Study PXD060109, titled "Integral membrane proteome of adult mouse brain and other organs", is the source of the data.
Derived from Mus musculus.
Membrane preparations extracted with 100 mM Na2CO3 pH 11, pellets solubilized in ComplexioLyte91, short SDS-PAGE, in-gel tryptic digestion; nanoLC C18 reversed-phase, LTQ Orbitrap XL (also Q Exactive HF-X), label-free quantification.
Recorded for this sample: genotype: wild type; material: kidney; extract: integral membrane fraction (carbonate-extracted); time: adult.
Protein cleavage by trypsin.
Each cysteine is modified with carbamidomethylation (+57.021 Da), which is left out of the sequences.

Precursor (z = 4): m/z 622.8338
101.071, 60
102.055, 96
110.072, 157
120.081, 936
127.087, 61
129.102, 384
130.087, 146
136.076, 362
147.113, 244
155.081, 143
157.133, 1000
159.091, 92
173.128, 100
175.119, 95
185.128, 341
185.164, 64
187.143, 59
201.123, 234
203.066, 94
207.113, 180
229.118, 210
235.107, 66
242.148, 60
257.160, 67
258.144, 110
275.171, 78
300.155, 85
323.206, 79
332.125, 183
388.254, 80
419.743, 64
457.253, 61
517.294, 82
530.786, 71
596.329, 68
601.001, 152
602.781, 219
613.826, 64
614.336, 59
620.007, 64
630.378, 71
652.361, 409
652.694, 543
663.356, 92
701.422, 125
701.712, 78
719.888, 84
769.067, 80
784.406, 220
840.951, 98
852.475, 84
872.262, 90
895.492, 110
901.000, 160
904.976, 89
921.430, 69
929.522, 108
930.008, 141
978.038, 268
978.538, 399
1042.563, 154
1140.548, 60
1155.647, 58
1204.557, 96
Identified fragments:
147.113: y1 +K
275.171: y2 +Q
388.254: y3 +I
517.294: y4 +E
630.378: y5 +L
701.422: y6 +A
419.743: y7^2 +H
895.492: y8 +G
1042.563: y9 +F
1155.647: y10 +L
852.475: y14^2
901.000: y15^2 +P
601.001: y15^3
929.522: y16^2 +G
620.007: y16^3
978.038: y17^2 +P
652.361: y17^3
185.128: b2 +AL
300.155: b3 +D
129.102: y1-18
130.087: y1-17
257.160: y2-18
258.144: y2-17
157.133: a2
127.087: PG-28 internal
155.081: PG internal
201.123: LD-28 internal
203.066: DS internal
207.113: SF-28 internal
229.118: LD internal
235.107: SF internal
242.148: IQ internal
323.206: PPK internal
614.336: PGPPKH internal
101.071: imm. Q
102.055: imm. E
110.072: imm. H
120.081: imm. F
159.091: imm. W
652.694: y17^3 iso1
978.538: y17^2 iso1
Best hit: ALDSFPGPPKHWLFGHALEIQK - 0.99
Calculated mass: 2487.3063 Da; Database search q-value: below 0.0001; Protein match: Cytochrome P450 4B1 (Cyp4b1, Q64462); Residues whose order the peaks leave open: A1-L2, S4-F5, P9-W12